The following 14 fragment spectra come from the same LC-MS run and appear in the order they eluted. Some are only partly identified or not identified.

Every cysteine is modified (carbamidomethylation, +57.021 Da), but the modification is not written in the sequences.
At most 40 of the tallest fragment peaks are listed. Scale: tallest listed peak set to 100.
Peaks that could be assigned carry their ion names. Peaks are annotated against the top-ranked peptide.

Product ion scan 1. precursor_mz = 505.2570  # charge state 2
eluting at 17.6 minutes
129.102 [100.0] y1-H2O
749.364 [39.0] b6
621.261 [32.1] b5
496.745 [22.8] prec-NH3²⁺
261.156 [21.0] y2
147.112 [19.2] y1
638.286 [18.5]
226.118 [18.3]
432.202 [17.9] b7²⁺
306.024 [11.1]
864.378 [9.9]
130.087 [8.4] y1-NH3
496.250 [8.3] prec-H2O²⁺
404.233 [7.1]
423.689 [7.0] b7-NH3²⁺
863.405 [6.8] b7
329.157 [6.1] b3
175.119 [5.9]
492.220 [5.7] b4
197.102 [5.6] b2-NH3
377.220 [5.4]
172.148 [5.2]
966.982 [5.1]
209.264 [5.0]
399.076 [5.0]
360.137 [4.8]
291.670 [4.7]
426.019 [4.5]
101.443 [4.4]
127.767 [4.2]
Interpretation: GRDYEKNK
Reliability: 0.98
Calculated mass: 1008.4989 Da
Precursor error: +0.6 ppm
Bond coverage: 5 of 7
Residues whose order the peaks leave open: G1-D3

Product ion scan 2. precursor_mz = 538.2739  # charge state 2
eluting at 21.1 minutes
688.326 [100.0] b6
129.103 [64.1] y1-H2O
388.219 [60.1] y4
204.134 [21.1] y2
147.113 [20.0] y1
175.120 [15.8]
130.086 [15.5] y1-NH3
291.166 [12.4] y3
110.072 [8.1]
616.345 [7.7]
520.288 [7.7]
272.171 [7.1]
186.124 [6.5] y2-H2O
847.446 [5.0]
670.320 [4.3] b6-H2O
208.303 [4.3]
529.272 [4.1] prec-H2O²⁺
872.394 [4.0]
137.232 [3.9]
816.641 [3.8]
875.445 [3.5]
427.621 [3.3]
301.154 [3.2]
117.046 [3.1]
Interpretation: SLRSEDPSGK
Reliability: 0.90
Calculated mass: 1074.5306 Da
Precursor error: +2.5 ppm
Bond coverage: 4 of 9
Residues whose order the peaks leave open: S1-D6

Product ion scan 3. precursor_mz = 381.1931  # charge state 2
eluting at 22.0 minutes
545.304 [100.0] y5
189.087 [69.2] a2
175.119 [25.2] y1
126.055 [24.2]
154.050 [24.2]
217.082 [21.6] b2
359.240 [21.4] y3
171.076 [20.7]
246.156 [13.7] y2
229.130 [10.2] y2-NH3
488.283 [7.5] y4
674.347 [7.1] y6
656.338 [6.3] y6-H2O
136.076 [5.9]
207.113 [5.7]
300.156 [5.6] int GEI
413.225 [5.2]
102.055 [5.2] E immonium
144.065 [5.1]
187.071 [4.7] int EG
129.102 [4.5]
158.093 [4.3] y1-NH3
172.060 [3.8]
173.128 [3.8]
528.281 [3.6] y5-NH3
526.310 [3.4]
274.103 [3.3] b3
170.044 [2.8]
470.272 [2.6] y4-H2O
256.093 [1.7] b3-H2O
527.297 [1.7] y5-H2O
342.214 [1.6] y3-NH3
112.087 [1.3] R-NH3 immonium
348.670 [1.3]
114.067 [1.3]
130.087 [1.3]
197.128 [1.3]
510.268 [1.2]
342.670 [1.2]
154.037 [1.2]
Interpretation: SEGEIAR
Reliability: 0.99
Calculated mass: 760.3715 Da
Precursor error: +0.2 ppm
Bond coverage: 6 of 6
Residues whose order the peaks leave open: none

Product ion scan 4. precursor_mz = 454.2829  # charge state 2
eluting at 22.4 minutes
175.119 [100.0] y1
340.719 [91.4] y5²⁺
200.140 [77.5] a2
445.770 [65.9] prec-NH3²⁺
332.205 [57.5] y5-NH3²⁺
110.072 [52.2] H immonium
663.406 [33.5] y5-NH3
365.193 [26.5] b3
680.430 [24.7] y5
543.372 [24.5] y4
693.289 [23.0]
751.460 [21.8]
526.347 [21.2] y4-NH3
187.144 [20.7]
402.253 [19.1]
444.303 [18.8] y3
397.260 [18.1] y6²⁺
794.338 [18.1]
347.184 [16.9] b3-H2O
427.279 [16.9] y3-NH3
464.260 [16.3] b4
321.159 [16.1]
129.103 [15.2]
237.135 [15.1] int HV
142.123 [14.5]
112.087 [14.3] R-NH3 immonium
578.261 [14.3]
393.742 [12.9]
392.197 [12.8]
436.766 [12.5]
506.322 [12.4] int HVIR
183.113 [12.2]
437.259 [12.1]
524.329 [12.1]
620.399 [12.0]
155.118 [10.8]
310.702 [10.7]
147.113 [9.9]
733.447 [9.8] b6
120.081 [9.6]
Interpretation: NIHVIRR
Reliability: 0.99
Calculated mass: 906.5512 Da
Precursor error: +0.1 ppm
Bond coverage: 5 of 6
Residues whose order the peaks leave open: I5-R6

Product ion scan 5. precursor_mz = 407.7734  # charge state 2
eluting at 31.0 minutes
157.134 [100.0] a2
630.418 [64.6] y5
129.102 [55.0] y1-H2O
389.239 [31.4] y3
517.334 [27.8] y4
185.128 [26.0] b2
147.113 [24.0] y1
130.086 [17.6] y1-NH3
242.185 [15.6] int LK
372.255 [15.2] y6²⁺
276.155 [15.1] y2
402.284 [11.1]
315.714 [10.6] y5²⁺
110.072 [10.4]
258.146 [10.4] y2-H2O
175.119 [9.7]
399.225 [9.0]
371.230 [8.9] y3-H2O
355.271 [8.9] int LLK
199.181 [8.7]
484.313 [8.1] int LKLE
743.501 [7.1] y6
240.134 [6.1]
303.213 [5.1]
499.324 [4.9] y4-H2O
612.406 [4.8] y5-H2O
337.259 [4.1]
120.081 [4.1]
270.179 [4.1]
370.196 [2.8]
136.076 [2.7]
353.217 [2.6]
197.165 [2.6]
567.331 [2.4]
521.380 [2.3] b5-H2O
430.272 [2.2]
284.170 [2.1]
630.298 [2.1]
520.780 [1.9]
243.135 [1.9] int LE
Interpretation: ALLKLEK
Reliability: 0.99
Calculated mass: 813.5324 Da
Precursor error: -0.2 ppm
Bond coverage: 6 of 6
Residues whose order the peaks leave open: none

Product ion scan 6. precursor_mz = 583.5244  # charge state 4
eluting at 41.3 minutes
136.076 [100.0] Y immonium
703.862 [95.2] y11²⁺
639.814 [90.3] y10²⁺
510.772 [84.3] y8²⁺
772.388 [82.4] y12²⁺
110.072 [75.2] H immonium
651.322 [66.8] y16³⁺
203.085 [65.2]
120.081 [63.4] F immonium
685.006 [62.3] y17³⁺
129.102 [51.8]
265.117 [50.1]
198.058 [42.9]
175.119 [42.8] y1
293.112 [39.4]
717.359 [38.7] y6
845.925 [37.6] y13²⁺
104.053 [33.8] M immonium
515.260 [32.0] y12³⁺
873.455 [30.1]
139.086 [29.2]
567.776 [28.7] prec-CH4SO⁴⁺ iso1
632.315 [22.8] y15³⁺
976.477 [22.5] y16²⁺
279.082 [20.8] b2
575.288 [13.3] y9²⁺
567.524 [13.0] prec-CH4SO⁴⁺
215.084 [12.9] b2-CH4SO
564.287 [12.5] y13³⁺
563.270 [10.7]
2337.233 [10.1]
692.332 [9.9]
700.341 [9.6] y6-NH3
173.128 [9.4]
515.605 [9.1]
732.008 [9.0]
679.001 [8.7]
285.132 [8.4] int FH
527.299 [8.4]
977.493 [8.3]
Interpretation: M(+15.99)MTGGFFHKEEFRPNAPYR
Reliability: 0.70
Runners-up: MM(+15.99)TGGFFHKEEFRPNAPYR (0.30)

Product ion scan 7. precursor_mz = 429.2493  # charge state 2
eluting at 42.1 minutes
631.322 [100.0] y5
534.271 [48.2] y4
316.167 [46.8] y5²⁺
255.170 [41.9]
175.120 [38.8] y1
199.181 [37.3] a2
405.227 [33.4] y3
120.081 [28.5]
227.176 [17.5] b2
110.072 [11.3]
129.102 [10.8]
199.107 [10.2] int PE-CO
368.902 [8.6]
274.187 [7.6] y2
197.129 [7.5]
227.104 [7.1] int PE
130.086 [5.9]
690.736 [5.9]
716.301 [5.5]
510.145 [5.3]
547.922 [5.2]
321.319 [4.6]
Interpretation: LLPEMVR
Reliability: 0.99
Calculated mass: 856.4841 Da
Precursor error: -0.0 ppm
Bond coverage: 5 of 6
Residues whose order the peaks leave open: none

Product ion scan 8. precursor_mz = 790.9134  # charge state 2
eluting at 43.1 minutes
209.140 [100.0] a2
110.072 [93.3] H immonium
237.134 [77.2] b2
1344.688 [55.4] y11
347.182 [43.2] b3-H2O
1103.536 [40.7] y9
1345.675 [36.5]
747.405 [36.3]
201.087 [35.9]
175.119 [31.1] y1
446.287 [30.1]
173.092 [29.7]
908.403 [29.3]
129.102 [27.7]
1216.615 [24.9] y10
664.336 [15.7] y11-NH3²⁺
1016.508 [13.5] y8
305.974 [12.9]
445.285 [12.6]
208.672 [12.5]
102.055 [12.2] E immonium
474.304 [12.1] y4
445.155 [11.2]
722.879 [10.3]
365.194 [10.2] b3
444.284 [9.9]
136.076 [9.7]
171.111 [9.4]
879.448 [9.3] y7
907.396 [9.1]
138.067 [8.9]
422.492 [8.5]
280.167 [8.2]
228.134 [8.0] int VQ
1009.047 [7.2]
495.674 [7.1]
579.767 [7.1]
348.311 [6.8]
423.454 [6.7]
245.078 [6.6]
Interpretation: HVQLSHEFESLVR
Reliability: 0.99
Calculated mass: 1579.8107 Da
Precursor error: +1.0 ppm
Bond coverage: 7 of 12
Residues whose order the peaks leave open: H1-V2, E7-E9, S10-V12

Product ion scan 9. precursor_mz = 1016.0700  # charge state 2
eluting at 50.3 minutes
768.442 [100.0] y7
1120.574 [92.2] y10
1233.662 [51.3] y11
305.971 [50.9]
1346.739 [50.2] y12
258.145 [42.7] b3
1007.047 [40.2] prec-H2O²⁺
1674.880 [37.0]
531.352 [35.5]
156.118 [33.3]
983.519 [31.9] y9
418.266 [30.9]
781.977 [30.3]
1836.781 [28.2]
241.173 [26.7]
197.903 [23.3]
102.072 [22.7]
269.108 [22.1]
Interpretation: SAVVAASVILHSQPLSPAQR
Reliability: 0.90
Calculated mass: 2030.1273 Da
Precursor error: -0.9 ppm
Bond coverage: 6 of 19
Residues whose order the peaks leave open: S1-V3, V4-V8, S12-Q13, P14-R20

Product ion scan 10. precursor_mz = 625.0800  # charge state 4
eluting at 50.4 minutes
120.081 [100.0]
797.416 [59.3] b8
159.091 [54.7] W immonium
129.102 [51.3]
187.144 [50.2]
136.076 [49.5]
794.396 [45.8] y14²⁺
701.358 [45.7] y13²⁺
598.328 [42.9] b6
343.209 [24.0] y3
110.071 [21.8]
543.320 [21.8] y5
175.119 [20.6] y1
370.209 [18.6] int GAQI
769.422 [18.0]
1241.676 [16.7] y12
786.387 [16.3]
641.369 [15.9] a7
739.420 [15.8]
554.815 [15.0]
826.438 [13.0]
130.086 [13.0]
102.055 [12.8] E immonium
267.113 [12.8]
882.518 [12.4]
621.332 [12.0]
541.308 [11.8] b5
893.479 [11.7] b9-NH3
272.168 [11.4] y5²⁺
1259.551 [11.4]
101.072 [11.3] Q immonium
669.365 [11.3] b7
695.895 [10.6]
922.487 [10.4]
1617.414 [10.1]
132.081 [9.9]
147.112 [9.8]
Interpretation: RALAEGAQIWCGEGVDKLSLPAR
Reliability: 0.90
Calculated mass: 2496.2907 Da
Precursor error: +0.1 ppm
Bond coverage: 10 of 22
Residues whose order the peaks leave open: R1-E5, G12-L18, S19-L20, P21-A22

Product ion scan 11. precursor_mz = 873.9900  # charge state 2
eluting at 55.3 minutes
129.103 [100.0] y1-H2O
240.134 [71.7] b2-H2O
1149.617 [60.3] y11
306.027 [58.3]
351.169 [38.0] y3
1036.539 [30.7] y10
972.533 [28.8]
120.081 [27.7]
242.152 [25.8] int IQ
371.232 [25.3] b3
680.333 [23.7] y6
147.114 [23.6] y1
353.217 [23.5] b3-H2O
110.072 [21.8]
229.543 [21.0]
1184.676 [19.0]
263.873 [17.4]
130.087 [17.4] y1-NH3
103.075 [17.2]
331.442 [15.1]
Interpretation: EKIQVLGSLVSLEM(+15.99)GK
Reliability: 0.90
Calculated mass: 1745.9597 Da
Precursor error: +3.3 ppm
Bond coverage: 6 of 15
Residues whose order the peaks leave open: E1-I3, Q4-V5, G7-V10, S11-E13, M14-G15

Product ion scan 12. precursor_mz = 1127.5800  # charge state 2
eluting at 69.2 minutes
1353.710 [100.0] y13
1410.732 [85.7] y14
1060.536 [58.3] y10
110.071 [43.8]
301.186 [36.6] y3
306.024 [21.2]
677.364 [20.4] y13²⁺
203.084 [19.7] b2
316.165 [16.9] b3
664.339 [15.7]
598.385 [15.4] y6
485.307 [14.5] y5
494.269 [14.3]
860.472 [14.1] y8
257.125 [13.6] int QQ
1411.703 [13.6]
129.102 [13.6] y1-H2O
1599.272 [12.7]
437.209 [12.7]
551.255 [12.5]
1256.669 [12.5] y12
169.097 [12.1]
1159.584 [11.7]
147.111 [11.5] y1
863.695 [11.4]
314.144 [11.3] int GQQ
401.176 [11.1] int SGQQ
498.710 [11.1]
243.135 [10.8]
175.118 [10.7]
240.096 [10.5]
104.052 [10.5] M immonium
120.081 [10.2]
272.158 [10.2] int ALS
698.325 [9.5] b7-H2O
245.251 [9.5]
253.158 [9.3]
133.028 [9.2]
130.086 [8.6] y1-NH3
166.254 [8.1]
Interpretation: MALSGQQQGPPVAEMMLALGPK
Reliability: 0.90
Calculated mass: 2253.1320 Da
Precursor error: +6.0 ppm
Bond coverage: 11 of 21
Residues whose order the peaks leave open: M1-A2, S4-Q8, P11-V12, A13-E14, A18-L19, G20-P21

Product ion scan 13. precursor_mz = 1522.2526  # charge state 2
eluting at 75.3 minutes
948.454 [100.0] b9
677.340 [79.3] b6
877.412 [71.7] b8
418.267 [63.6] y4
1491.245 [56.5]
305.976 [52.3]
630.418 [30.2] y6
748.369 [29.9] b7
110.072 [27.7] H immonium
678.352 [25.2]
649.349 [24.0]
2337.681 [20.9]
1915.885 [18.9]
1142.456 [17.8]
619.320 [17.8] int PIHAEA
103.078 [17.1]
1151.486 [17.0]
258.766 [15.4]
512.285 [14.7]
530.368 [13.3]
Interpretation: (-17.03)-QFAPIHAEAPEFM(+15.99)EMSVEQEILVTGIK
Reliability: 0.30
Runners-up: (-17.03)-QFAPIHAEAPEFMEM(+15.99)SVEQEILVTGIK (0.25)

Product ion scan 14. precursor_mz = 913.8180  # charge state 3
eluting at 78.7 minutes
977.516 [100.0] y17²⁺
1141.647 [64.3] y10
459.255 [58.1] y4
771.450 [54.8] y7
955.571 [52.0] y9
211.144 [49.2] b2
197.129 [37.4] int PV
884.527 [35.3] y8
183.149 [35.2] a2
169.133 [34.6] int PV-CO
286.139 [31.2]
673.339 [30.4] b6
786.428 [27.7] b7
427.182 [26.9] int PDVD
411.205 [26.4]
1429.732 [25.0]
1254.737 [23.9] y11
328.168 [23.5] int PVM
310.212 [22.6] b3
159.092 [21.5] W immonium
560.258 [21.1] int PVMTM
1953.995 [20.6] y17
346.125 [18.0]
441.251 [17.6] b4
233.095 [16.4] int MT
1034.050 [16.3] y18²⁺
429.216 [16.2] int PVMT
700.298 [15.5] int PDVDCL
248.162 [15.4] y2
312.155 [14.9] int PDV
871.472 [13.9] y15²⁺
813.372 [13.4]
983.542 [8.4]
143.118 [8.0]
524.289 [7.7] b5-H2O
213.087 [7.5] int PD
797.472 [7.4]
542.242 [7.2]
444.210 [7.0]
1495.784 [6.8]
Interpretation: LPVMTMIPDVDCLLWAIGRVPNTK
Reliability: 0.99
Calculated mass: 2738.4322 Da
Precursor error: -0.0 ppm
Bond coverage: 13 of 23
Residues whose order the peaks leave open: L1-P2, T5-M6, P8-D9, V10-L13, G18-V20, P21-N22, T23-K24

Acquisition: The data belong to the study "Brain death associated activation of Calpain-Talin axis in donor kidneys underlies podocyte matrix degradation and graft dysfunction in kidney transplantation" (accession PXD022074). This one is from Homo sapiens. Recorded for this sample: run type: fraction series; material: kidney cortex biopsy, pooled; fraction: gel slice 13. enzyme=trypsin. These spectra were measured on Q Exactive HF.